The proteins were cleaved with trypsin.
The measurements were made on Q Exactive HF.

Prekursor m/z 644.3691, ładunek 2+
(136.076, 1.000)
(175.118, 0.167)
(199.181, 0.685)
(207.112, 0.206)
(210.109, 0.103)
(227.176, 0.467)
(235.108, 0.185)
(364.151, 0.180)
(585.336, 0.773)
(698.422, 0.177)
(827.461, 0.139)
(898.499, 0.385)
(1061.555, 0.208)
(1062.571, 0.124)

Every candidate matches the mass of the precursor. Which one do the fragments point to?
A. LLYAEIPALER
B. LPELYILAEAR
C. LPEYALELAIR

Option A.

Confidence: very strong, 99%
Labelled peaks:
175.12,y1
585.34,y5
698.42,y6
827.46,y7
898.50,y8
1061.56,y9
227.18,b2
199.18,a2
207.11,int YA-CO
235.11,int YA
364.15,int YAE
136.08,Imm-Y